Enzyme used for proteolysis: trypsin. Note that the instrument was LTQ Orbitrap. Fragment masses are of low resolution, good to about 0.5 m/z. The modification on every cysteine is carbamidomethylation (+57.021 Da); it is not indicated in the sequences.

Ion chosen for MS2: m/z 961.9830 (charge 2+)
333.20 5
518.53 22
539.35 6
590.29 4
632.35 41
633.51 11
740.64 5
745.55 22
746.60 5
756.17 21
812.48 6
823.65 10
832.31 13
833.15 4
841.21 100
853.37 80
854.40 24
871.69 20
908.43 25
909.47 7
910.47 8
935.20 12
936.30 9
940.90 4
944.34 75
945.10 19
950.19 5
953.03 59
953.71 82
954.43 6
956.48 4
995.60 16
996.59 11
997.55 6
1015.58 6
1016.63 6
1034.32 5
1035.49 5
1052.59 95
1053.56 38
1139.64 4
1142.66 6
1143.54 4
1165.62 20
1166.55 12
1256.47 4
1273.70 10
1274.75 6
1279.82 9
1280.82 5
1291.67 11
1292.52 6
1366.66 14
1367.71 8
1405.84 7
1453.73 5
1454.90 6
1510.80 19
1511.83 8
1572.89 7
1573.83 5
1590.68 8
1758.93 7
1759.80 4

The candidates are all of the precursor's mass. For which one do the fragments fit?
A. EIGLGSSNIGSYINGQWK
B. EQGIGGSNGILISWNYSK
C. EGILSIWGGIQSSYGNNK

Select A (EIGLGSSNIGSYINGQWK). Matching b and y ions: 20 for A, 2 for B and 3 for C.

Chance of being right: 99%
Peaks accounted for:
- 841.21: y16^2
- 1052.59: y9
- 853.37: b9-H2O
- 953.03: parent-H2O^2
- 632.35: y5
- 1053.56: y9 13C
- 908.43: y7
- 854.40: b9-H2O 13C
- 518.53: y4
- 745.55: y6
- 756.17: y14^2
- 1165.62: y10
- 871.69: b9
- 1510.80: y14
- 995.60: y8
- 1366.66: y12
- 1166.55: y10 13C
- 996.59: y8 13C
- 633.51: y5 13C
- 1291.67: b13
- 1273.70: b13-H2O
- 1279.82: y11
- 1511.83: y14 13C
- 1590.68: b16
- 1367.71: y12 13C
- 910.47: b10-H2O
- 1405.84: b14
- 1758.93: b17-H2O
- 1572.89: b16-H2O
- 909.47: y7 13C
- 1292.52: b13 13C
- 812.48: y15^2
- 1015.58: b11
- 539.35: b6-H2O
- 333.20: y2
- 1453.73: y13
- 1035.49: y9-NH3
- 746.60: y6 13C
- 1280.82: y11 13C